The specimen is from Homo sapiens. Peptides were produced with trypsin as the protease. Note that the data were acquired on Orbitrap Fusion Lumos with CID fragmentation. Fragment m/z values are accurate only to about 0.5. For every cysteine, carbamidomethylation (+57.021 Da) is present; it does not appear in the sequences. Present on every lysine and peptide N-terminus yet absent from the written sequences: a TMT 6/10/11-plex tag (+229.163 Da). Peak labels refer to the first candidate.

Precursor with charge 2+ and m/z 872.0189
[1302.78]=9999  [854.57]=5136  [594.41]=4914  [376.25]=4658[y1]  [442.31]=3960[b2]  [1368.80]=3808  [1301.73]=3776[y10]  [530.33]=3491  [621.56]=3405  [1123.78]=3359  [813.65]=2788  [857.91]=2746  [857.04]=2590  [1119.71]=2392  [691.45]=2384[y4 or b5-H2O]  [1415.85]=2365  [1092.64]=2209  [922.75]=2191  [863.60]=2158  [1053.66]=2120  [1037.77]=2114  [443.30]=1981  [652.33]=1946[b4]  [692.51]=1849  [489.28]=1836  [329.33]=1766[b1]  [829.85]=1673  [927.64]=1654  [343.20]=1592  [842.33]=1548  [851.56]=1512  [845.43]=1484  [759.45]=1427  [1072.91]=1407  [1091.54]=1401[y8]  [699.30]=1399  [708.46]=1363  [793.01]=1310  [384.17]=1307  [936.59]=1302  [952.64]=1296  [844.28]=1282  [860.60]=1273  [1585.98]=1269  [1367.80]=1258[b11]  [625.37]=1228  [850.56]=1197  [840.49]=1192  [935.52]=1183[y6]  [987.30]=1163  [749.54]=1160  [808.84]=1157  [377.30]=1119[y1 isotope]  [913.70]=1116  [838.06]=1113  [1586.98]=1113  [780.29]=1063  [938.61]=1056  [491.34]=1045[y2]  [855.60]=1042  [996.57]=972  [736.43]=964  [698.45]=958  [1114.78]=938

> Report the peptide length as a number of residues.
Length: 12 residues.

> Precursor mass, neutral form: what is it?
1742.023 Da = 2 × (m/z − 1.00728).

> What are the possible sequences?
VLPLGVEDTVDK
Probability correct: 0.99

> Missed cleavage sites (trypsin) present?
No missed cleavages.

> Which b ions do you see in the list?
b1, b2, b4 and b11.

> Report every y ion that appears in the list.
y1, y2, y6, y8 and y10.

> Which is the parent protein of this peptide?
Bromodomain and PHD finger-containing protein 3 (BRPF3, Q9ULD4), residues 1153 to 1164.